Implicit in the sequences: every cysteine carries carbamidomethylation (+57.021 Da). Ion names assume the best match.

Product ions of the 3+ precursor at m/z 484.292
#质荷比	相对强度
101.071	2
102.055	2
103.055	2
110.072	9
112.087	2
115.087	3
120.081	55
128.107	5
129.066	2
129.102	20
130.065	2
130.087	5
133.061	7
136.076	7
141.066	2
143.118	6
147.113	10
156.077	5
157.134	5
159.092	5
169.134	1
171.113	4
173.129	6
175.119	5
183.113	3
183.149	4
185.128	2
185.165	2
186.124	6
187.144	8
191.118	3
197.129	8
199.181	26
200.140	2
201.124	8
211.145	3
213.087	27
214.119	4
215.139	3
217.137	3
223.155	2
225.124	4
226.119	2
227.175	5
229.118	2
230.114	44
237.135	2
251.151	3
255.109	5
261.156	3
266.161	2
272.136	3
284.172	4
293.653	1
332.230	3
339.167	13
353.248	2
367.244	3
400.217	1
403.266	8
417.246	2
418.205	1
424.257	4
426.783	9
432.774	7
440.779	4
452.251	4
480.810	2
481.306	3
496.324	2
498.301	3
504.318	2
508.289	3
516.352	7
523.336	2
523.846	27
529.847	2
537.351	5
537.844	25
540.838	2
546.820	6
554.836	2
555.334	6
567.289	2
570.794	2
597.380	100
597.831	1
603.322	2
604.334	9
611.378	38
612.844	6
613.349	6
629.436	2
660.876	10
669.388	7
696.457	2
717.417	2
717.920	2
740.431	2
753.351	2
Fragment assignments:
112.087 imm R-17
120.081 imm F
133.061 y1
199.181 a2
213.087 y2-17
227.175 b2
230.114 y2
367.244 int RPI
424.257 b7-17(2+)
432.774 b7(2+)
481.306 b8(2+)
498.301 b4
537.844 b9(2+)
546.820 y9-17(2+)
555.334 y9(2+)
604.334 y10-17(2+)
611.378 b10(2+)
612.844 y10(2+)
613.349 y10(2+) isotope
660.876 y11-17(2+)
669.388 y11(2+)
Suggested sequence: LIDRPIRPLFPN (99%)
Elemental formula: C68H111N19O16
Matched intensity: 41%
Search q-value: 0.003
Protein match: Polyribonucleotide nucleotidyltransferase (pnp, A0ABR9Z6Z0)
Location: 95-106
Precursor neutral mass: 1449.854 Da
Termini: one end was not made by the enzyme

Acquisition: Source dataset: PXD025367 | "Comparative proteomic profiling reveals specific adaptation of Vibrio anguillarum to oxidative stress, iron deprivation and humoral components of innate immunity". This sample is of Vibrio anguillarum origin. The protein sample was treated with trypsin for digestion. Tandem mass spectra were obtained on Q Exactive by means of HCD fragmentation.